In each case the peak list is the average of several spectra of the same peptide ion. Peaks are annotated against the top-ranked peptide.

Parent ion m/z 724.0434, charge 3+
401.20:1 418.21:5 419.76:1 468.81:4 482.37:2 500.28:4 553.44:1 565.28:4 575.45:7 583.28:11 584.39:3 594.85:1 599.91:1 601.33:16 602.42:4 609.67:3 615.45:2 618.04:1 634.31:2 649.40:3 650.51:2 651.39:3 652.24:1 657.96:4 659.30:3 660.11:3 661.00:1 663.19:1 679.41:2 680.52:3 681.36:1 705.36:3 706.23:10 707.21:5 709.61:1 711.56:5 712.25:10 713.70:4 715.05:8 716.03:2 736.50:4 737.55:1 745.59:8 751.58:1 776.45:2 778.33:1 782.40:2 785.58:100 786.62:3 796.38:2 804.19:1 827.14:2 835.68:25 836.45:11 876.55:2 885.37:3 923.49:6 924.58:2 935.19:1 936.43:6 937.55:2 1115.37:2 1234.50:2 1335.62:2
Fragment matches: 418.21 -> y7²⁺ | 468.81 -> y8²⁺ | 500.28 -> b5 | 575.45 -> y11-H3PO4²⁺ | 583.28 -> b6-H2O | 584.39 -> b6-H2O 13C | 601.33 -> b6 | 602.42 -> b6 13C | 651.39 -> y5 | 652.24 -> y5 13C | 659.30 -> b13-H2O²⁺ | 736.50 -> y14-H3PO4²⁺ | 785.58 -> y14²⁺ | 835.68 -> y15²⁺ | 885.37 -> y16²⁺ | 923.49 -> b9 | 924.58 -> b9 13C | 936.43 -> y8
Rank 1: VTTVVTPPQPDVTPSPLS[+79.9663]VR
Est. probability: 0.65
Competing matches: VTTVVTPPQPDVTPS[+79.9663]PLSVR 0.30
The fragments leave the site open.

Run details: The analysed material came from Plasmodium falciparum. Fragmented using CID. Expect fragment mass errors of up to 0.5 m/z.